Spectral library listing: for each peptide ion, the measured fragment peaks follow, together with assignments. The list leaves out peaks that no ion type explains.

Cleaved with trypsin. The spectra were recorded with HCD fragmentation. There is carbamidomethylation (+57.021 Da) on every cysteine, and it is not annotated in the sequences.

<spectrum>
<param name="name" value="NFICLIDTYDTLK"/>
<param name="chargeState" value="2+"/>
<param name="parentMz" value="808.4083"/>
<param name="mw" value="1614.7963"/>
<moz>234.124 262.119 357.188 375.203 387.209 639.344 740.390 855.414 968.497 1081.573 1241.618</moz>
<i>100 58 12 36 11 8 13 20 23 17 13</i>
<annotation>"a(2)" "b(2)" "b(3)-H2O" "b(3)" "internal ICL" "y(5)" "y(6)" "y(7)" "y(8)" "y(9)" "y(10)"</annotation>
</spectrum>
Estimated confidence: very high

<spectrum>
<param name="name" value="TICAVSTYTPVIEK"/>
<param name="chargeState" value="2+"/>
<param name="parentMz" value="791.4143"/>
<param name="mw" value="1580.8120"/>
<moz>187.144 197.129 204.080 215.140 232.076 243.134 258.144 276.156 310.212 331.143 375.171 389.239 428.199 446.207 585.361 686.411 849.470 950.516 1019.552 1037.554 1136.617 1207.655 1367.683</moz>
<i>100 11 27 38 42 8 5 14 5 33 24 18 8 18 59 16 17 19 7 65 25 14 13</i>
<annotation>"a(2)" "b(2)-H2O" "internal CA-CO" "b(2)" "internal CA" "internal IE" "y(2)-H2O" "y(2)" "internal PVI" "internal CAV" "b(3)" "y(3)" "b(4)-H2O" "b(4)" "y(5)" "y(6)" "y(7)" "y(8)" "y(9)-H2O" "y(9)" "y(10)" "y(11)" "y(12)"</annotation>
</spectrum>
Estimated confidence: very high